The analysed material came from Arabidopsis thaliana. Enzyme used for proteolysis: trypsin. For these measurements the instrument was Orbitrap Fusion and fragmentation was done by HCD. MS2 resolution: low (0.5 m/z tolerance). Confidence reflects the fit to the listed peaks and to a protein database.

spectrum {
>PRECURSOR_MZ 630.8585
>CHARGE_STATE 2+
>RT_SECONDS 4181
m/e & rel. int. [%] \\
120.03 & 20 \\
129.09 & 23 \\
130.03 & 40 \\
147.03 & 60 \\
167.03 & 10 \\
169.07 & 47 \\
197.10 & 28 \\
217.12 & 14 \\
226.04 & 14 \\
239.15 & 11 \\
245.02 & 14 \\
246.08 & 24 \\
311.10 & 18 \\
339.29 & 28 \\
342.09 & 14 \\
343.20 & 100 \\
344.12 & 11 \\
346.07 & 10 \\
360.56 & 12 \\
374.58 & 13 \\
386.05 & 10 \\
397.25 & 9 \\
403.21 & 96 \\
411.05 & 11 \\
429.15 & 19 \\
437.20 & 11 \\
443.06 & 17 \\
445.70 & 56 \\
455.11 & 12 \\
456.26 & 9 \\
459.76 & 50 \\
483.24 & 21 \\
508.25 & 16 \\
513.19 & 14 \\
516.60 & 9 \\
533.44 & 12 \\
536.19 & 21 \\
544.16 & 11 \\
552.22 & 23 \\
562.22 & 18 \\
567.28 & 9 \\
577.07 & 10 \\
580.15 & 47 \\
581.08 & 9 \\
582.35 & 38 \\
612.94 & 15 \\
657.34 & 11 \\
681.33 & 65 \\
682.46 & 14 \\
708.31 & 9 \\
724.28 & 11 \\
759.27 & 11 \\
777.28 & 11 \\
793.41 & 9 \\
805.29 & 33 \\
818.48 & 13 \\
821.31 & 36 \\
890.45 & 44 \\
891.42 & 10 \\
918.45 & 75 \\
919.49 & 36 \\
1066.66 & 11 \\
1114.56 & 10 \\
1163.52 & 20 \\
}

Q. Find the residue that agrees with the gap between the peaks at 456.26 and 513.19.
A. It works out to 56.93, which fits glycine (G) (residue mass 57.02).

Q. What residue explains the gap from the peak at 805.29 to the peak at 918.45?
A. Difference 113.16, in line with leucine or isoleucine (L/I) (residue mass 113.08).

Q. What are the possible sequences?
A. {"PPFTHPAGLPVK": "high"}

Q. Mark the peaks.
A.
m/z 120.03: imm. F
m/z 129.09: y1-H2O
m/z 130.03: y1-NH3
m/z 147.03: y1
m/z 167.03: a2
m/z 246.08: y2
m/z 342.09: b3
m/z 343.20: y3
m/z 403.21: b8^2
m/z 443.06: b4
m/z 456.26: y4
m/z 459.76: b9^2
m/z 513.19: y5
m/z 552.22: a5
m/z 562.22: b5-H2O
m/z 567.28: y6-NH3
m/z 580.15: b5
m/z 581.08: b5+i
m/z 582.35: y11^2
m/z 681.33: y7
m/z 682.46: y7+i
m/z 777.28: a8
m/z 805.29: b8
m/z 818.48: y8
m/z 918.45: b9
m/z 919.49: y9
m/z 1066.66: y10
m/z 1114.56: b11
m/z 1163.52: y11

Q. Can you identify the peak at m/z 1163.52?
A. At m/z 1163.52 the ion is y11, which denotes the last 11 residues (PFTHPAGLPVK), charge 1+.